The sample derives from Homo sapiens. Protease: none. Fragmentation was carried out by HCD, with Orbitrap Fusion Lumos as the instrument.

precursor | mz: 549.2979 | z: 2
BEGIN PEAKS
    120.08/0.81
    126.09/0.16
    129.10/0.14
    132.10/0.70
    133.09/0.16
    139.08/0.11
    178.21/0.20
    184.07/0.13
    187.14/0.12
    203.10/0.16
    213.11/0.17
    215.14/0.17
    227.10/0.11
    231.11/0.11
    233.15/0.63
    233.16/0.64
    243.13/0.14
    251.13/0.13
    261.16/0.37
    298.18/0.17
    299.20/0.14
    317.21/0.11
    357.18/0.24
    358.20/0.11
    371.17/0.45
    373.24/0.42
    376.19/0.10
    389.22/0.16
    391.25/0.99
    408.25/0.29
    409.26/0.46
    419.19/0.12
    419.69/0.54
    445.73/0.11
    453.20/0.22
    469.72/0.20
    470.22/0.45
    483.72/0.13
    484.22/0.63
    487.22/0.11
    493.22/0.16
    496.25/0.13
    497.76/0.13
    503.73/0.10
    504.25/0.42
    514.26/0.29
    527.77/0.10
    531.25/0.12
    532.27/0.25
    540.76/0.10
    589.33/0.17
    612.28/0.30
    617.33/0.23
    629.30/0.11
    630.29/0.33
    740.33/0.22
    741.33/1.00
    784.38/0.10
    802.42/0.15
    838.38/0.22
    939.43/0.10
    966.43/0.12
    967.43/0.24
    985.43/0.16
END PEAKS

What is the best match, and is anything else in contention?
FLQDIFTTL (99%)

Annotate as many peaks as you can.
132.10 [y1], 233.15 [y2], 261.16 [b2], 389.22 [b3], 504.25 [b4], 617.33 [b5], 215.14 [y2-18], 487.22 [b4-17], 233.16 [a2], 589.33 [a5], 357.18 [internal-LQD], 376.19 [internal-DIF], 120.08 [imm(F)]

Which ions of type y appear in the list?
y1 and y2.

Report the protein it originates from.
ATP-sensitive inward rectifier potassium channel 8 (KCNJ8, Q15842), residues 56 to 64.